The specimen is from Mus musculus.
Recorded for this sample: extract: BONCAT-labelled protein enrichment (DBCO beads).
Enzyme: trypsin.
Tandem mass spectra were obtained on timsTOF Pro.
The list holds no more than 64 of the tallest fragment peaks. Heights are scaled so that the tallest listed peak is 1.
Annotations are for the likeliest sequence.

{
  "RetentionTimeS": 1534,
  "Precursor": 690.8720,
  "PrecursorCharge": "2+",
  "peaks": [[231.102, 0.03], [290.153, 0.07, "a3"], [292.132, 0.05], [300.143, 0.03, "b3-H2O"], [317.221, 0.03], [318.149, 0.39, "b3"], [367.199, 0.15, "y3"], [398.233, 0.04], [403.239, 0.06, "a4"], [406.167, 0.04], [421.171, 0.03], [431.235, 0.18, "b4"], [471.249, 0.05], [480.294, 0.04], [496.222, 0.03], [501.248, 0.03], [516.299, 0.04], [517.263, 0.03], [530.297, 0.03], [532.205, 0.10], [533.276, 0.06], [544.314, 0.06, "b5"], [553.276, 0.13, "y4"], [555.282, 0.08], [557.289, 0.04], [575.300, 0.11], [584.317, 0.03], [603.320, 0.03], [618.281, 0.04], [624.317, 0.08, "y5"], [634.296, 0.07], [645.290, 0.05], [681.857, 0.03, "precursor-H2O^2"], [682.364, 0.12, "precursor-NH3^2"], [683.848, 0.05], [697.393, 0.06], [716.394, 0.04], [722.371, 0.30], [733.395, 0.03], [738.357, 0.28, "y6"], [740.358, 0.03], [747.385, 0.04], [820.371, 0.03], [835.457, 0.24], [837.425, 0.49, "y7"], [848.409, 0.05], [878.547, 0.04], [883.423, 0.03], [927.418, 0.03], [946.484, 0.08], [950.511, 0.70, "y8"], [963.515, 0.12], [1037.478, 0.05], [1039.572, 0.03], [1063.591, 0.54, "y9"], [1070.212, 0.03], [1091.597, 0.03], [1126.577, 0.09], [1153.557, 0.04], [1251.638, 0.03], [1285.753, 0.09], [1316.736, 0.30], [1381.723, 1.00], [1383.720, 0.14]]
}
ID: M(ox)GLIIVNAWYGK (firm)
Mods: oxidation on M1; Formula: C65H101N15O16S; Theoretical neutral mass: 1379.7271 Da; Intensity explained: 45%; Bond coverage: 7 of 11; Source protein: DnaJ homolog subfamily C member 11 (Dnajc11, Q5U458)